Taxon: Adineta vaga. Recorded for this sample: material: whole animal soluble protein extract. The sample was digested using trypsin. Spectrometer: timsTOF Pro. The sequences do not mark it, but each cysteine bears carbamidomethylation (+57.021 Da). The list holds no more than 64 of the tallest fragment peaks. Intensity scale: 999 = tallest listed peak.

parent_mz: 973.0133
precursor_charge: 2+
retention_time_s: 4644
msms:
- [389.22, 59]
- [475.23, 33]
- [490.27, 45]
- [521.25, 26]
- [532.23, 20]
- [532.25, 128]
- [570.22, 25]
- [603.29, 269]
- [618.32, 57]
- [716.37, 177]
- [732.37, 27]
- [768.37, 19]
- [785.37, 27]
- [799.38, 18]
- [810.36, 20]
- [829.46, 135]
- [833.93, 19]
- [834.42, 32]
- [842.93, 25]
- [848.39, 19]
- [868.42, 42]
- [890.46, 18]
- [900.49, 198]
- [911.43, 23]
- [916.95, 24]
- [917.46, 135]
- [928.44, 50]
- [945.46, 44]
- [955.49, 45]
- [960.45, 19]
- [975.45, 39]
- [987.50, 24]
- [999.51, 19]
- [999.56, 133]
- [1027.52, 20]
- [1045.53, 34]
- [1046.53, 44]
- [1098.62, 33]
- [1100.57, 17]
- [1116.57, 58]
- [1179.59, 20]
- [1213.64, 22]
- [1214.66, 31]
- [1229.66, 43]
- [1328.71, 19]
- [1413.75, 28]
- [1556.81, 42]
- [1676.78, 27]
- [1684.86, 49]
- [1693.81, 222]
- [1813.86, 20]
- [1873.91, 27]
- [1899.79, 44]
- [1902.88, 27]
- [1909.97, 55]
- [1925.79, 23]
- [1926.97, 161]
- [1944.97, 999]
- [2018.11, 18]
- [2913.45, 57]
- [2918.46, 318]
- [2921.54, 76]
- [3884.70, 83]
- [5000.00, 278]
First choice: FIQTQNDVVALLAGQDGR, probability 99%
Formula: C84H137N25O28
Precursor mass error: +2.9 ppm
Explained intensity: 36%
Matched peaks: 603.29 y6, 900.49 y9, 716.37 y7, 829.46 y8, 999.56 y10, 532.25 y5, 389.22 b3, 1116.57 b10, 618.32 b5, 928.44 b8-H2O, 1684.86 y16, 490.27 b4, 1046.53 b9 13C, 1229.66 b11, 1556.81 y15, 1045.53 b9, 1098.62 y11, 475.23 y4, 834.42 y16-NH3++, 732.37 b6, 842.93 y16++, 1213.64 y12, 1027.52 b9-H2O, 833.93 y16-H2O++, 890.46 y17-H2O++